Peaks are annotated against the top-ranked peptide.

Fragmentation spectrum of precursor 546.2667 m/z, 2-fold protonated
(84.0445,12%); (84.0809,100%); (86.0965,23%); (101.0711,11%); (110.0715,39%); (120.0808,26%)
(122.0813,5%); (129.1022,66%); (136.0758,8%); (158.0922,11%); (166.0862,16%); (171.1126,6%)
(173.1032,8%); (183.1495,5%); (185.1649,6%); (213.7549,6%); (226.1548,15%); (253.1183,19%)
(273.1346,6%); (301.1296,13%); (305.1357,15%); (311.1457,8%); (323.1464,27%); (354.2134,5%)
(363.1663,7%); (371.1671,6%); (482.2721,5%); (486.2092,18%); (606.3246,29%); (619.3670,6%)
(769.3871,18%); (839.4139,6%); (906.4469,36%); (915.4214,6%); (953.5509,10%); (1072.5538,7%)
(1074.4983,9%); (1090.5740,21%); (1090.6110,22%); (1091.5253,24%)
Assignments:
84.0445  immonium Q-17
84.0809  immonium K-17
101.0711  immonium Q
110.0715  immonium H
120.0808  immonium F
136.0758  immonium Y
158.0922  a_2
166.0862  y_1
226.1548  internal PK
253.1183  y_2
273.1346  internal HY-28
301.1296  internal HY
305.1357  b_3-18
323.1464  b_3
354.2134  internal PKQ
363.1663  y_3-18
486.2092  b_4
606.3246  y_5
769.3871  y_6
839.4139  b_7
906.4469  y_7
1091.5253  precursor
Suggested sequence: NAHYPKQSF (99%)
Mods: none; Error: -0.7 ppm; Cleavages seen: 5 of 8; Protein's organism: Homo sapiens; Neutral mass: 1090.519 Da

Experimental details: The study's record names Homo sapiens and Human immunodeficiency virus 1. HLA class I-peptide complexes immunoprecipitated with W6/32 from infected cells, acid-eluted, RP-HPLC pre-fractionated into odd/even pools; nanoLC C18 60 min gradient, Q Exactive HF-X DDA, HCD. Experimental condition: strain: CD4.221-C*12:02; material: B lymphoblastoid cells; treatment: HIV-1 NL4-3 PolV472A infection; genotype: virus Pol V472A mutant; time: 3 days post infection; extract: HLA class I peptides (W6/32 immunoprecipitation); fraction: odd fraction pool. Digestion enzyme: none used.